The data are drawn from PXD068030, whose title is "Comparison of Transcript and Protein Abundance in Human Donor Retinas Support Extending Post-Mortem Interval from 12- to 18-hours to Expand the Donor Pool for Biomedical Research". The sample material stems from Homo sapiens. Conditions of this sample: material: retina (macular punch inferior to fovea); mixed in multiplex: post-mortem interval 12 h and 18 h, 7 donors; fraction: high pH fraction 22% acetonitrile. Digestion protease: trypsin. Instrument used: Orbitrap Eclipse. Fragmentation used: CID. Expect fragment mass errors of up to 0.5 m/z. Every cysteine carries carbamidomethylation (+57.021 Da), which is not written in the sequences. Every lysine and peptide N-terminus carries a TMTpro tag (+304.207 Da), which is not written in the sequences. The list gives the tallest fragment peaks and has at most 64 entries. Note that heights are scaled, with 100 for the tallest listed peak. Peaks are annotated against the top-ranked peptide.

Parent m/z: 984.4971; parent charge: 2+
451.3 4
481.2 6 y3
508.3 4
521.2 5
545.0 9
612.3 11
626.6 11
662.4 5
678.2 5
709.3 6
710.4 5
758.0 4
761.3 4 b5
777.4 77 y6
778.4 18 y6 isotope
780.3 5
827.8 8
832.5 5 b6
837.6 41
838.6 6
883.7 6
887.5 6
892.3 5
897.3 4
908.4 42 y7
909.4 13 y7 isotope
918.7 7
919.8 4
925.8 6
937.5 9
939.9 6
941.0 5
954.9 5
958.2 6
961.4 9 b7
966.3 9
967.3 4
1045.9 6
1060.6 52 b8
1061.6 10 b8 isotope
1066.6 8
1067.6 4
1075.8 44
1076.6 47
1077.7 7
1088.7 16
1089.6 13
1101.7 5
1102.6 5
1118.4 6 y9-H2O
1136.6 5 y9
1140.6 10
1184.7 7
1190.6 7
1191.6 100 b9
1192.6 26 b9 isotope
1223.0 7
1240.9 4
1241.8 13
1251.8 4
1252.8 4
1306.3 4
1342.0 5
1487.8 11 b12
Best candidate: IAGTNAEVMPAQWEF, probability 0.75